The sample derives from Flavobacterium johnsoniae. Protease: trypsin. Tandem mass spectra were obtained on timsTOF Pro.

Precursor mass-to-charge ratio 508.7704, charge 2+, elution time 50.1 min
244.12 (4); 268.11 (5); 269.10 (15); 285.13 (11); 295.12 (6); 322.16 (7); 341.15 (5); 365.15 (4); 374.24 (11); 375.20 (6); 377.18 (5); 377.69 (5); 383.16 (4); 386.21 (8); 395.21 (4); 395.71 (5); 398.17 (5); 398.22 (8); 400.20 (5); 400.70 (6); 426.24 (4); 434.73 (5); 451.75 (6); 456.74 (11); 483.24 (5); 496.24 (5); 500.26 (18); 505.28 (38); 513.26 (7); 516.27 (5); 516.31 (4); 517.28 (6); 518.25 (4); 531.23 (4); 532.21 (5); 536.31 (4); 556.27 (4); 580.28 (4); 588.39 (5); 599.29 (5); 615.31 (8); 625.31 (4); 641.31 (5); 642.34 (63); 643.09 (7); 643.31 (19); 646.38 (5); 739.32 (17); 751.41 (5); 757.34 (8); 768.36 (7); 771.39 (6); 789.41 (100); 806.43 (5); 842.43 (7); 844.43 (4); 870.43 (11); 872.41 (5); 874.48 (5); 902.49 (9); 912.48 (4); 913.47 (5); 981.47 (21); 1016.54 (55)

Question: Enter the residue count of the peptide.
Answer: 8 residues long.

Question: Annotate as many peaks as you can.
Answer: y(3) (374.24), y(4) (505.28), y(5) (642.34), y(6) (789.41), y(6)(2+) (395.21), y(7) (902.49), y(7)(2+) (451.75), b(3) (375.20), b(5) (643.31), b(5)(2+) (322.16), b(6) (757.34), b(7) (870.43), y(5)-NH3 (625.31), b(6)-H2O (739.32), a(5) (615.31), parent-NH3(2+) (500.26), parent (1016.54), internal LFH (398.22)

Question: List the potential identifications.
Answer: NLFHMNLK
Estimated confidence: 99%